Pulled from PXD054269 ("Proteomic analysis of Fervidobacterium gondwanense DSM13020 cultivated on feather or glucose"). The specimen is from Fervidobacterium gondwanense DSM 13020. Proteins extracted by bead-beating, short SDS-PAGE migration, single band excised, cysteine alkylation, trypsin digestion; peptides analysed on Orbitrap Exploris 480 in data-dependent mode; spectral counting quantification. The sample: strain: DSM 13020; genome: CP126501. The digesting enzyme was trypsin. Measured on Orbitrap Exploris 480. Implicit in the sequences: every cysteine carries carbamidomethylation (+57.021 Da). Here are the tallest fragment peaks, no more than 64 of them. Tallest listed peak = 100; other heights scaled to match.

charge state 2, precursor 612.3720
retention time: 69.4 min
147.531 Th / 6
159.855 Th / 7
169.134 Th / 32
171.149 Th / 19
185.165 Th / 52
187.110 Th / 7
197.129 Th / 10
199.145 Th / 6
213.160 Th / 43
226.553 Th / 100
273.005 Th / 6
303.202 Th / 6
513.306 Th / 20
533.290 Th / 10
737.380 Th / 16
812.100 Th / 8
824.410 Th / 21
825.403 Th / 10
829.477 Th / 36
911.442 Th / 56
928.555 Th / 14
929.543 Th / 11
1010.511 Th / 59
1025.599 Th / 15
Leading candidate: VVPVDLNAIGVK
Conf.: probable
Modified residues: none | Precursor mass error: +0.8 ppm | Cleavages seen: 4 of 11 | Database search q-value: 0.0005 | Protein match: Multiple sugar transport system substrate-binding protein (SAMN02745226_01119, A0A1M7SPV2) | Measured neutral mass: 1222.729 Da | Stretches of unproven order: D5-I9, G10-K12
Explained peaks:
y3 303.202
y8 829.477
y9 928.555
y10 1025.599
y10++ 513.306
b2 199.145
a2 171.149
Looks chimeric with: LVVSSGFGGMLR, charge 2, m/z 611.83; its peaks: b2 213.160, y5 533.290, y7 737.380, y8 824.410, y9 911.442, y10 1010.511